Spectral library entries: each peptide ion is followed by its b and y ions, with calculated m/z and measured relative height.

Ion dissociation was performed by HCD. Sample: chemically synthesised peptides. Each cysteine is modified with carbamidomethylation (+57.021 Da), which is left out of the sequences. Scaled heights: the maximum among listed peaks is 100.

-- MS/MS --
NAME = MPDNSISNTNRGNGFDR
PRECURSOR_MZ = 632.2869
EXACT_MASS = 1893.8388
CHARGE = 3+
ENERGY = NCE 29
Peak m/z intensity Ion
1 175.119 18 y1+
2 229.101 3 b2+
3 344.127 3 b3+
4 518.750 5 y9++
5 575.771 8 y10++
6 619.287 45 y11++
7 675.829 29 y12++
8 701.312 3 b13++
9 719.345 39 y13++
10 776.367 63 y14++
11 833.880 87 y15++
12 860.871 3 b16++
13 882.406 100 y16++

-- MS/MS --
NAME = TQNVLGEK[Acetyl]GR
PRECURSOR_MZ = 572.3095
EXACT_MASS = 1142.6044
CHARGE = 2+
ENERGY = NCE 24
Peak m/z intensity Ion
1 175.119 1 y1+
2 230.114 58 b2+
3 232.140 6 y2+
4 344.156 28 b3+
5 402.246 8 y3+
6 443.225 43 b4+
7 457.756 1 y8++
8 521.786 1 y9++
9 531.289 8 y4+
10 556.309 15 b5+
11 588.310 75 y5+
12 701.394 100 y6+
13 742.373 1 b7+
14 800.462 23 y7+
15 912.479 1 b8+
16 914.505 92 y8+

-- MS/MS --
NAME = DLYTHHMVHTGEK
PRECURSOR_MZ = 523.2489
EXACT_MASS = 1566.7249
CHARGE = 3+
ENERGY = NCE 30
Peak m/z intensity Ion
1 147.113 8 y1+
2 229.118 18 b2+
3 286.145 5 y5++
4 333.177 6 y3+
5 392.182 2 b3+
6 401.200 2 y7++
7 434.225 12 y4+
8 449.697 1 b7++
9 469.729 15 y8++
10 493.229 1 b4+
11 538.259 33 y9++
12 567.761 1 b9++
13 571.283 15 y5+
14 588.783 36 y10++
15 630.288 1 b5+
16 670.314 100 y11++
17 711.317 5 b12++
18 726.856 2 y12++
19 767.347 4 b6+
20 801.392 14 y7+
21 898.388 2 b7+
22 938.451 19 y8+
23 997.456 2 b8+
24 1075.510 1 y9+